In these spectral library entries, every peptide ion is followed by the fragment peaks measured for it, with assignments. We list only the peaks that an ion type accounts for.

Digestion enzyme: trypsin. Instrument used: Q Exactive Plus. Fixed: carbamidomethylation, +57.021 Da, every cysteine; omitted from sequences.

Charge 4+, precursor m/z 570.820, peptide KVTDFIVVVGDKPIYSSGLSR
979.517 999 y9 | 961.517 48 y9-H2O | 902.528 49 b8 | 882.470 51 y8 |
803.465 426 b7 | 769.383 189 y7 | 704.399 415 b6 | 689.873 132 y13(2+) |
606.318 230 y6 | 591.313 275 b5 | 519.284 143 y5 | 490.266 54 y9(2+) |
477.233 57 internal-TDFI | 444.245 85 b4 | 432.254 173 y4 | 364.150 70 internal-TDF |
301.150 49 internal-GDK | 244.127 76 internal-DK | 201.123 70 internal-VT | 199.143 73 internal-VV |
175.119 136 y1 | 173.128 62 internal-VT-CO | 171.149 236 internal-VV-CO
Probability: 99%

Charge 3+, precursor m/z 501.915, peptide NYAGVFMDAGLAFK
721.388 379 y7 | 606.360 296 y6 | 535.324 370 y5 | 505.243 120 b5 |
365.218 153 y3 | 294.180 197 y2 | 278.114 282 b2 | 250.118 97 a2 |
242.149 120 internal-AGL | 136.075 145 Imm-Y | 130.086 126 y1-NH3 | 129.102 579 y1-H2O |
120.081 999 Imm-F | 104.053 479 Imm-M
Probability: 99%

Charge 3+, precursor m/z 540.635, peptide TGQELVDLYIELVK
992.559 173 y8 | 877.534 183 y7 | 764.453 466 y6 | 743.354 146 b7 |
601.391 609 y5 | 529.261 235 b5 | 519.280 153 internal-LYIE | 511.249 47 b5-H2O |
505.264 61 internal-DLYI | 501.267 84 a5 | 488.307 340 y4 | 416.176 314 b4 |
406.196 245 internal-YIE | 399.151 45 b4-NH3 | 398.162 48 b4-H2O | 392.180 61 internal-DLY |
388.184 44 a4 | 359.264 84 y3 | 356.217 200 internal-IEL | 315.128 49 internal-GQE |
287.134 278 b3 | 277.154 87 internal-LY | 269.125 43 b3-H2O | 258.108 53 internal-QE |
249.160 210 internal-LY-CO | 246.180 173 y2 | 243.133 344 internal-EL | 229.117 46 internal-DL |
215.139 90 internal-EL-CO | 215.102 59 internal-VD | 201.123 286 internal-DL-CO | 186.086 44 internal-GQ |
159.077 68 b2 | 147.112 185 y1 | 136.075 999 Imm-Y | 130.086 86 y1-NH3 |
129.102 90 y1-H2O
Probability: 99%

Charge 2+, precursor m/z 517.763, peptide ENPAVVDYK
791.428 535 y7 | 694.376 246 y6 | 623.337 290 y5 | 524.270 262 y4 |
494.226 43 b5-NH3 | 482.260 333 internal-PAVVD | 425.201 227 y3 | 396.219 59 y7(2+) |
394.171 78 b4-H2O | 323.134 221 b3-H2O | 310.175 999 y2 | 292.165 46 y2-H2O |
268.165 263 internal-PAV | 244.091 183 b2 | 227.065 115 b2-NH3 | 226.081 420 b2-H2O |
216.096 45 a2 | 147.112 308 y1 | 136.076 70 Imm-Y | 130.086 59 y1-NH3 |
129.102 280 y1-H2O | 102.055 302 a1 | 84.081 200 Imm-K-NH3 | 84.045 439 Imm-E-H2O |
72.081 150 Imm-V
Probability: 99%

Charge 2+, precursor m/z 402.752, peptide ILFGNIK
691.412 79 y6 | 578.327 279 y5 | 561.301 21 y5-NH3 | 432.223 29 internal-LFGN |
431.261 70 b4 | 319.140 141 internal-FGN | 260.197 34 y2 | 227.175 60 b2 |
199.180 285 a2 | 147.113 27 y1 | 129.102 96 y1-H2O | 120.081 106 Imm-F |
87.056 32 Imm-N | 86.097 999 Imm-L/I | 84.081 68 Imm-K-NH3
Probability: 95%

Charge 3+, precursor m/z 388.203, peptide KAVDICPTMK
527.314 170 b5 | 499.321 62 a5 | 476.253 414 y4 | 458.243 93 y4-H2O |
414.234 315 b4 | 396.219 21 b4-H2O | 379.199 112 y3 | 299.207 109 b3 |
286.139 21 internal-AVD | 281.196 63 b3-H2O | 278.153 155 y2 | 200.138 34 b2 |
199.107 103 b4-NH3(2+) | 183.112 26 b2-NH3 | 181.097 129 y3-H2O(2+) | 171.113 32 internal-AV |
147.112 238 y1 | 143.118 64 internal-AV-CO | 133.043 570 Imm-C(cam) | 130.086 93 y1-NH3 |
129.102 319 y1-H2O | 104.053 84 Imm-M | 101.107 29 a1 | 86.097 999 Imm-L/I |
84.081 417 Imm-K-NH3
Probability: 99%